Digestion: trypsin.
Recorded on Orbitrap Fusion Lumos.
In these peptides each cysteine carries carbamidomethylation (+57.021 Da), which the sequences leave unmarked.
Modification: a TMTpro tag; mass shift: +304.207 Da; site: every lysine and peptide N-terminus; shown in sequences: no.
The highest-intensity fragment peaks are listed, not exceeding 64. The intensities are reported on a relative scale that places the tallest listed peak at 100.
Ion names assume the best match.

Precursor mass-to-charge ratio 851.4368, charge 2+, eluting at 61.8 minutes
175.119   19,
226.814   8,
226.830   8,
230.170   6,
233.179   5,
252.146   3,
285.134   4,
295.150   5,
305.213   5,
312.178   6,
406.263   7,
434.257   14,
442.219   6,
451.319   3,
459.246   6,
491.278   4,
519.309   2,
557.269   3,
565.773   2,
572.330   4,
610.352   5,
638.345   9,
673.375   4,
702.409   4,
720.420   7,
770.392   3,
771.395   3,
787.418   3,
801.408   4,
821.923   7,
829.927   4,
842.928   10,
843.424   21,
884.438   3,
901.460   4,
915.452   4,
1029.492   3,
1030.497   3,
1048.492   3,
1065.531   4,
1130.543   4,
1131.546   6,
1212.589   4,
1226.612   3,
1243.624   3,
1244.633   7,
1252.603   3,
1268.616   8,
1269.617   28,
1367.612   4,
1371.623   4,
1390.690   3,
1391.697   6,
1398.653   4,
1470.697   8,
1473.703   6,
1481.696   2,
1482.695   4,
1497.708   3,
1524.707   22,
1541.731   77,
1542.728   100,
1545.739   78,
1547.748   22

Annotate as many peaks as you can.
175.119 [y1]; 295.150 [y2-NH3]; 305.213 [whole tag]; 312.178 [y2]; 406.263 [a1]; 434.257 [b1]; 442.219 [y3-NH3]; 459.246 [y3]; 491.278 [b2]; 572.330 [y4]; 610.352 [a3]; 638.345 [b3]; 673.375 [y5]; 770.392 [y6-NH3]; 787.418 [y6]; 801.408 [b4]; 842.928 [precursor-NH3++]; 884.438 [y7-NH3]; 901.460 [y7]; 915.452 [b5]; 1029.492 [b6]; 1030.497 [b6 13C]; 1130.543 [b7]; 1226.612 [b8-NH3]; 1243.624 [b8]; 1268.616 [y10]; 1390.690 [b9]

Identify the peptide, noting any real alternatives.
1) EGFYNNTIFHR (near certain, 99%)

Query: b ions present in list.
b1, b2, b3, b4, b5, b6, b7, b8 and b9.

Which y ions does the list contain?
y1, y2, y3, y4, y5, y6, y7 and y10.

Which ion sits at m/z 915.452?
It is b5 at m/z 915.452: the first 5 residues (EGFYN), charge 1+.